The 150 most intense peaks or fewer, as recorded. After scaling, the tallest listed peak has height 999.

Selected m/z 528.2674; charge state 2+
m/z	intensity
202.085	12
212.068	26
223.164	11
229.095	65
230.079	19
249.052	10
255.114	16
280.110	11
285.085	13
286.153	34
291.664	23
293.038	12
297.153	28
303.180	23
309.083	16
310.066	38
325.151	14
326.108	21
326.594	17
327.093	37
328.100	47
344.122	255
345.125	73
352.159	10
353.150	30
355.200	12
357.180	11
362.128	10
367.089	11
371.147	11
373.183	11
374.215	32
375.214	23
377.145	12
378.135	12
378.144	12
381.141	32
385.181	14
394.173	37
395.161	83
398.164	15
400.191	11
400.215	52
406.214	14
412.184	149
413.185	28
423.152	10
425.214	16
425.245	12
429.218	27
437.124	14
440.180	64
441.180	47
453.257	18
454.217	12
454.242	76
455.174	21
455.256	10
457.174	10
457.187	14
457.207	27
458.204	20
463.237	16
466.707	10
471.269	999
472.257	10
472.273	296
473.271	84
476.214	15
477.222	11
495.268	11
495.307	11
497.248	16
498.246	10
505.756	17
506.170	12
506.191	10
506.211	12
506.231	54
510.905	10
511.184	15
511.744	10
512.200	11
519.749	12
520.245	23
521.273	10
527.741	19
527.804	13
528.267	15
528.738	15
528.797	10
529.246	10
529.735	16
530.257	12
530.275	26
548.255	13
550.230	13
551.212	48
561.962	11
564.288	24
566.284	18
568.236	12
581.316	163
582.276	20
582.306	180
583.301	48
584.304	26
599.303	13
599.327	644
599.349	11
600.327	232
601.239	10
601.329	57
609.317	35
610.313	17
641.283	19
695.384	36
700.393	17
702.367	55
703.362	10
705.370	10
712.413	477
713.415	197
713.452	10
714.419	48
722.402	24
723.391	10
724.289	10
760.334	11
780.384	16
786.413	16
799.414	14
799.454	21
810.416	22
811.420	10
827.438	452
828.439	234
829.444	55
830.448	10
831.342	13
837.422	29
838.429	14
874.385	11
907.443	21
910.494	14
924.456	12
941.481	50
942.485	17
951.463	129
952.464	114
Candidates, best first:
1) NNDIQPAQR	99%
Formula: C42H70N16O16 | Mass error: +4.4 ppm | Matched intensity: 65% | Observed mass: 1054.520 Da | Residues the ladder does not order: Q8-R9
Explained peaks: 471.27 is y4 | 599.33 is y5 | 712.41 is y6 | 827.44 is y7 | 472.27 is y4 isotope | 344.12 is b3 | 828.44 is y7 isotope | 600.33 is y5 isotope | 713.42 is y6 isotope | 582.31 is y5-NH3 | 454.24 is y4-NH3 | 345.13 is b3 isotope | 229.10 is b2 | 440.18 is b4-NH3 | 601.33 is y5 2nd isotope | 829.44 is y7 2nd isotope | 941.48 is y8 | 714.42 is y6 2nd isotope | 327.09 is b3-NH3 | 695.38 is y6-NH3 | 286.15 is y2-NH3 | 374.22 is y3 | 457.21 is b4 | 212.07 is b2-NH3 | 303.18 is y2 | 810.42 is y7-NH3 | 326.11 is b3-H2O | 230.08 is int ND | 453.26 is y4-H2O | 942.49 is y8 isotope | 425.21 is int QPAQ | 528.27 is parent++ | 519.75 is parent-NH3++ | 924.46 is y8-NH3 | 568.24 is b5-NH3 | 357.18 is int DIQ | 830.45 is y7 3rd isotope | 811.42 is y7-NH3 isotope

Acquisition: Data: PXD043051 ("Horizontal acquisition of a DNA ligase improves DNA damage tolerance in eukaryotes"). Biological source: Adineta vaga. Experimental condition: material: whole animal soluble protein extract. Proteolysis was carried out with trypsin. Analysis was carried out on timsTOF Pro.